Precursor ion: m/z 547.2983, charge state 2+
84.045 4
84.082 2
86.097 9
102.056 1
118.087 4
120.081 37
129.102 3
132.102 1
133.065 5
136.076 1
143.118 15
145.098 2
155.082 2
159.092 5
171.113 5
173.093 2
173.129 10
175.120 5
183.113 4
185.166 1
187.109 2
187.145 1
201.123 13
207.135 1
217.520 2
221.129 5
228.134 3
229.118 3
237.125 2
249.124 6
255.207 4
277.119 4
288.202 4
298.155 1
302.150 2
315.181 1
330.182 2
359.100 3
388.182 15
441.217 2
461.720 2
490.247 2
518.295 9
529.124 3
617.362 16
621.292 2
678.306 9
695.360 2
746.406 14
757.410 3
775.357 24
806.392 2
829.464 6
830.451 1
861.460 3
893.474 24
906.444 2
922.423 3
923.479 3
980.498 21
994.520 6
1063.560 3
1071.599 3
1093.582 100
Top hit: VTFEVTELR
Probability: 0.99
Modified residues: none
Elemental formula: C49H80N12O16
Theoretical neutral mass: 1092.5815 Da
Mass error: +0.5 ppm
Explained intensity: 57%
Cleavages seen: 7 of 8
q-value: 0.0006
Protein: Sorting and assembly machinery component 50 homolog (SAMM50, Q9Y512)
Residues: 118-126
Species: Homo sapiens
Precursor neutral mass: 1092.582 Da
Explained peaks:
  84.05 imm. E-H2O
  86.10 imm. L/I
  102.06 imm. E
  120.08 imm. F
  173.13 a(2)
  175.12 y(1)
  183.11 b(2)-H2O
  201.12 b(2)
  288.20 y(2)
  330.18 b(3)-H2O
  518.30 y(4)
  617.36 y(5)
  746.41 y(6)
  806.39 b(7)
  893.47 y(7)
  994.52 y(8)
  1093.58 p

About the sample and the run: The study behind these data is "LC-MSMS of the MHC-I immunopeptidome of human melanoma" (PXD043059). The sample under study is from Homo sapiens. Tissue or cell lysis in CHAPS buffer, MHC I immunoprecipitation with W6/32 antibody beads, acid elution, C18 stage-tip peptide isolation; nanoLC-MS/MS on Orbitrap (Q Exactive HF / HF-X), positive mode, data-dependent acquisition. No digest: the peptides were measured without adding a protease.